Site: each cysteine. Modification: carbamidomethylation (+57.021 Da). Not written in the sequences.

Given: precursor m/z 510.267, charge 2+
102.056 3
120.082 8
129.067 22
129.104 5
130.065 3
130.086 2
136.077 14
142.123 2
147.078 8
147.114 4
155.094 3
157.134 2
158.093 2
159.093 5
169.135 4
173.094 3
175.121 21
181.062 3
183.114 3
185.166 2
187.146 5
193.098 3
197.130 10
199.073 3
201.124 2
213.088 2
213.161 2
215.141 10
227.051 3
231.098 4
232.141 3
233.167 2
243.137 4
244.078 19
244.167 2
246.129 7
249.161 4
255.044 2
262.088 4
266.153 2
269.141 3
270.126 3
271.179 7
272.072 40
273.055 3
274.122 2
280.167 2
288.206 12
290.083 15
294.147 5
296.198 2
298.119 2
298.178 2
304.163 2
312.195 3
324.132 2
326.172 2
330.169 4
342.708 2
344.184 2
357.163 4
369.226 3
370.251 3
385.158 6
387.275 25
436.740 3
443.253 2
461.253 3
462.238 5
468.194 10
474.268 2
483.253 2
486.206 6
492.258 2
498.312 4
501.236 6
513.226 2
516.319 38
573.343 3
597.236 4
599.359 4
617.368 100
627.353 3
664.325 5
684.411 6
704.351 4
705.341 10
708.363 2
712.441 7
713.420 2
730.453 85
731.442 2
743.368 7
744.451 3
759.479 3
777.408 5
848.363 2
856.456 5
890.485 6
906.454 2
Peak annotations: 617.37 y5, 730.45 y6, 272.07 b2-H2O, 516.32 y4, 387.28 y3, 175.12 y1, 290.08 b2, 288.21 y2, 215.14 internal-LT, 197.13 internal-LT-H2O, 246.13 internal-CL-CO, 271.18 y2-NH3, 712.44 y6-H2O, 890.49 y7, 486.21 b4-H2O, 385.16 b3-H2O, 187.15 internal-LT-CO, 231.10 internal-TE, 262.09 a2, 330.17 internal-TEV, 498.31 y4-H2O, 599.36 y5-H2O, 436.74 y7-H2O^2, 102.06 a1, 370.25 y3-NH3, 443.25 internal-LTEV, 344.18 internal-LTE, 326.17 internal-LTE-H2O, 185.17 internal-VI-CO, 158.09 y1-NH3, 213.09 internal-TE-H2O, 713.42 y6-NH3, 274.12 internal-CL, 213.16 internal-VI
Putative peptide: ECLTEVIR (near certain, 99%)
Molecular formula: C42H74N12O15S
Bond coverage: 7 of 7
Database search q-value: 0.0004
Species: Homo sapiens
Neutral mass: 1018.519 Da
Residues the ladder does not order: none

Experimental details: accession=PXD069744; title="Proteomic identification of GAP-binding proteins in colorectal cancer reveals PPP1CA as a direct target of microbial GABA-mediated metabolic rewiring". Taxonomy: Homo sapiens. The sample: strain: RKO; material: cell lysate; health: colorectal cancer; treatment: vehicle (DMSO). The peptides result from digestion with trypsin. Mass spectrometer: Orbitrap Fusion Lumos. Fragmentation method: HCD.